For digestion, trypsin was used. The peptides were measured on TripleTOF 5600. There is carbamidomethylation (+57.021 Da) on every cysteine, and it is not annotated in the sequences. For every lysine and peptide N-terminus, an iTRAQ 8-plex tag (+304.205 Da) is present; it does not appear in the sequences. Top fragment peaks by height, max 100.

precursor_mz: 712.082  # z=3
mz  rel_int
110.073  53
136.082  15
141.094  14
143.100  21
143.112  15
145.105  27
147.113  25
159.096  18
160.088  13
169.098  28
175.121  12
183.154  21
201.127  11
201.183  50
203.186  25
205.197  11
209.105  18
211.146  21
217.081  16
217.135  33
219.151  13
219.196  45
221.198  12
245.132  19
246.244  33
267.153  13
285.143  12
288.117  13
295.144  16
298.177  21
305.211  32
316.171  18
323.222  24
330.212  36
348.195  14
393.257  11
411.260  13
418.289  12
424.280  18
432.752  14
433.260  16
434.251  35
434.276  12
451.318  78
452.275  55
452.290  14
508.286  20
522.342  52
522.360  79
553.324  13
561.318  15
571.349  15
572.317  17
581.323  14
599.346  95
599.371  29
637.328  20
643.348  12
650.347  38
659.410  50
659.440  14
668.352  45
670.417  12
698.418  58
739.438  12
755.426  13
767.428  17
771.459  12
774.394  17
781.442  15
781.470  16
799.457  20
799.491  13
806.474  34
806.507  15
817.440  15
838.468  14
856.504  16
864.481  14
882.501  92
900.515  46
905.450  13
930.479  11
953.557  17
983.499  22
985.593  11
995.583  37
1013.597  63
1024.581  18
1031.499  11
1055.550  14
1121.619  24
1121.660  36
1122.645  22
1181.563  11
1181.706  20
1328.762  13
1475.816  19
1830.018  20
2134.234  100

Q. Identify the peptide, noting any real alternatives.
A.
1. FFVTTLPAFFHAK: 99%

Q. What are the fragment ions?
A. {"immonium H": 110.073, "cleaved tag": 305.211, "y3 2+": 330.212, "a1": 424.280, "y1": 451.318, "b1": 452.275, "y2": 522.360, "y7 2+": 561.318, "a2": 571.349, "b2": 599.346, "y3": 659.410, "a3": 670.417, "b3": 698.418, "b4-H2O": 781.442, "b4": 799.457, "y4": 806.474, "b5-H2O": 882.501, "b5": 900.515, "y5": 953.557, "b6-H2O": 995.583, "b6": 1013.597, "y6": 1024.581, "y7": 1121.660, "b8": 1181.706, "b9": 1328.762, "b10": 1475.816, "prec": 2134.234}

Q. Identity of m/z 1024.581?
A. The ion observed at m/z 1024.581 is y6. It represents the last 6 residues (AFFHAK), charge 1+.